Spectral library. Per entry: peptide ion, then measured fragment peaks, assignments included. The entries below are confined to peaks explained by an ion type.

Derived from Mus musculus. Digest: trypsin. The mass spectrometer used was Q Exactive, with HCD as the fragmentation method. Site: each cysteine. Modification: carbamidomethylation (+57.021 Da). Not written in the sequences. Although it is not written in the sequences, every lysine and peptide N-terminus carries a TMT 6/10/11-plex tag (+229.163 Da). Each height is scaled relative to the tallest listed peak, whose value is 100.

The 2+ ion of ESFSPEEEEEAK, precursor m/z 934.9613
230.170	100	tag ion
331.218	25	a1
359.212	35	b1
376.275	31	y1
418.250	5	a2
446.244	27	b2
447.313	34	y2
558.342	5	y3-H2O
565.316	15	a3
576.356	21	y3
593.312	29	b3
652.352	17	a4
680.344	26	b4
705.396	19	y4
834.443	7	y5
906.432	6	b6
1189.575	18	y8
Confidence in the match: 99%

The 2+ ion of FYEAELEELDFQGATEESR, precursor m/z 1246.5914
101.071	2	Q immonium
112.087	3	R-NH3 immonium
120.081	23	F immonium
136.076	3	Y immonium
158.092	3	y1-NH3
175.119	8	y1
213.087	3	internal-TE-H2O
229.118	2	internal-LD
230.170	100	tag ion
231.097	2	internal-TE
243.135	2	internal-EL
262.151	16	y2
293.114	2	internal-YE
349.245	17	a1
373.183	2	y3-H2O
377.239	34	b1
391.195	9	y3
512.307	8	a2
540.303	14	b2
641.349	8	a3
669.345	33	b3
712.384	3	a4
740.380	13	b4
749.343	4	y7
869.426	17	b5
982.508	3	b6
1024.470	25	y9
1111.543	3	b7
1139.499	3	y10
1468.706	3	b10
Confidence in the match: 99%

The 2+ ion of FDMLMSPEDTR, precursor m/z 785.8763
102.055	1	E immonium
104.053	1	M immonium
112.087	4	R-NH3 immonium
120.081	3	F immonium
157.108	2	y1-H2O
158.093	8	y1-NH3
175.119	20	y1
199.108	3	internal-PE-CO
227.103	5	internal-PE
230.170	34	tag ion
258.157	3	y2-H2O
259.140	7	y2-NH3
276.167	100	y2
342.130	6	internal-PED
349.244	5	a1
377.239	6	b1
391.194	3	y3
492.266	40	b2
595.313	4	a3
600.262	2	y5-NH3
617.291	3	y5
623.306	19	b3
704.323	3	y6
708.395	5	a4
736.390	19	b4
835.364	3	y7
839.434	2	a5
867.431	11	b5
926.465	3	a6
936.455	3	b6-H2O
948.446	2	y8
954.464	6	b6
1079.486	5	y9
1295.582	4	b9
1296.589	4	b9 isotope
Confidence in the match: 99%